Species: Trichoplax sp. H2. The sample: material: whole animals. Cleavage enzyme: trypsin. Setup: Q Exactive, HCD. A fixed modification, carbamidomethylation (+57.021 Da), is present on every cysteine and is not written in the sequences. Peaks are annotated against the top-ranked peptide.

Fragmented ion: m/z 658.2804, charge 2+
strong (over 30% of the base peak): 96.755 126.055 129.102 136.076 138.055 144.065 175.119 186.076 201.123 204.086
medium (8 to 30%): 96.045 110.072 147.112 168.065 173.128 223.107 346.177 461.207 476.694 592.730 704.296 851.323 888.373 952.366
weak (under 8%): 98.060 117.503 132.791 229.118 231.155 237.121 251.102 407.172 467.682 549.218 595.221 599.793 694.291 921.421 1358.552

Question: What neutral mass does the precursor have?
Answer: 1314.546 Da, from (m/z − 1.00728) × 2.

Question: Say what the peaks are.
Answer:
y1+	175.119
y4+	461.207
y6+	704.296
y7+	851.323
y8+	952.366
y8++	476.694
b2+	201.123
y8-CH4SO+	888.373
y8-H2O++	467.682
y9-H2O++	549.218
y10-H2O++	592.730
b3-H2O+	346.177
a2+	173.128
immonium Y	136.076

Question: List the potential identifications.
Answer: ISYTM[Oxidation]NENGDR
Posterior probability: 0.99

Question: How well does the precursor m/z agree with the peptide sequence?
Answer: Error in ppm: -3.6 (calculated m/z 658.2828).

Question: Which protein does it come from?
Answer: Translocon-associated protein subunit beta (TRIADDRAFT_61383, B3SAU5, Trichoplax adhaerens), residues 93 to 103.

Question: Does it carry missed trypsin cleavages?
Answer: Zero missed sites.

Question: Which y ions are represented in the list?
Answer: y1, y4, y6, y7 and y8.